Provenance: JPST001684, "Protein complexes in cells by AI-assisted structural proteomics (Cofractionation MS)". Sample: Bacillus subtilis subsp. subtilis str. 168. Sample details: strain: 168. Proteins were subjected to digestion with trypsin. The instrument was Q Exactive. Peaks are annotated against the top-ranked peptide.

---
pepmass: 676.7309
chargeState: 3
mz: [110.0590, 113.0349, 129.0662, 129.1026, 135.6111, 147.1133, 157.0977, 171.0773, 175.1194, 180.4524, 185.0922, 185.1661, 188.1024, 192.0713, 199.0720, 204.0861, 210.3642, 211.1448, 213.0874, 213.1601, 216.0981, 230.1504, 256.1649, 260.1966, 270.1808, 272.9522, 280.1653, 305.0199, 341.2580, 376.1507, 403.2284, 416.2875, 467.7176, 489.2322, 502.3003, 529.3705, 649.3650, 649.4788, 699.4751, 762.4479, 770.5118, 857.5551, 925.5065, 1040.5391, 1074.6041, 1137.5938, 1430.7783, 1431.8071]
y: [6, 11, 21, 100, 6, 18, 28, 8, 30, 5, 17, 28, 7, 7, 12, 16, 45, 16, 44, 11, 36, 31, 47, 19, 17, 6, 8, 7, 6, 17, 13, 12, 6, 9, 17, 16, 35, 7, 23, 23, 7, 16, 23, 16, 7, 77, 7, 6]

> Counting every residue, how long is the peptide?
Residues: 20.

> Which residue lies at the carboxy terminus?
K = lysine.

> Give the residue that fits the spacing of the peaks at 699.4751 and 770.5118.
A residue mass of 71.0371, that of alanine (A), matches the observed gap of 71.0367.

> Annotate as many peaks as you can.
[(147.1133, "y_1 +K"), (260.1966, "y_2 +L"), (416.2875, "y_4 +GV"), (529.3705, "y_5 +L"), (699.4751, "y_7 +AV"), (770.5118, "y_8 +A"), (857.5551, "y_9 +S"), (1430.7783, "y_14"), (157.0977, "b_2 +VG"), (256.1649, "b_3 +V"), (129.1026, "a_2"), (270.1808, "GVL internal")]

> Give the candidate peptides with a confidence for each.
VGVLTKPSLEM(ox)SAAVLGVLK
Estimated confidence: 99%

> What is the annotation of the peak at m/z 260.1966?
m/z 260.1966 is y_2: the last 2 residues (LK), charge 1+.

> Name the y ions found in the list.
y1, y2, y4, y5, y7, y8, y9 and y14.

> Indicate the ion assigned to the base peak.
The ion at m/z 129.1026 is a_2, corresponding to the first 2 residues (VG), charge 1+, minus CO.

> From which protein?
Surfactin synthase subunit 1 (srfAA, P27206), residues 2598 to 2617; number of other genes with the same peptide: 1.